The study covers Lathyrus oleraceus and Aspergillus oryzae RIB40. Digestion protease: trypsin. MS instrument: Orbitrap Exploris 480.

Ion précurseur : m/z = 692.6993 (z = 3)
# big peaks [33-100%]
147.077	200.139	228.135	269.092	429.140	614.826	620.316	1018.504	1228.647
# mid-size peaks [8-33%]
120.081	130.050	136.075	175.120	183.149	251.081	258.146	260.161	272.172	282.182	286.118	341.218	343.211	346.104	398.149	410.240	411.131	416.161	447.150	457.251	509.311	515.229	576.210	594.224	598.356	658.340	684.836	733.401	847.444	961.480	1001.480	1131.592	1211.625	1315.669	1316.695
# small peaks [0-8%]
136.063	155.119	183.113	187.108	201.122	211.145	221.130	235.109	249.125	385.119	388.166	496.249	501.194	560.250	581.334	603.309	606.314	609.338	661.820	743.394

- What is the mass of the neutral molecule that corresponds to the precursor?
  2075.076 Da [(m/z − 1.00728) × 3].

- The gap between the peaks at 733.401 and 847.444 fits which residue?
  Spacing 114.043 -> asparagine (N), residue mass 114.043.

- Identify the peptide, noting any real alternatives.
  NILSVAYSPLGNNIYNAPR
Posterior probability: 99%
Not ruled out: none found

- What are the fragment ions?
  a2 at 200.139; y5 at 620.316; b2 at 228.135; y9 at 1018.504; y11++ at 614.826; y11 at 1228.647; y2 at 272.172; imm Y at 136.075; y6 at 733.401; b3 at 341.218; y4 at 457.251; y7 at 847.444; y8 at 961.480; y12 at 1315.669; PL-CO internal at 183.149; y9-NH3 at 1001.480; y10 at 1131.592; b4-H2O at 410.240; SVA internal at 258.146; b6 at 598.356; y3 at 343.211; b5-H2O at 509.311; y12++ at 658.340; y1 at 175.120; PL internal at 211.145; y11-NH3++ at 606.314; LS-H2O internal at 183.113; AY internal at 235.109; LS internal at 201.122; b6-NH3 at 581.334; PLGNNI internal at 609.338; SV internal at 187.108; PLGNN internal at 496.249

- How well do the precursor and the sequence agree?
  The expected m/z is 692.7006, making the error -1.9 ppm.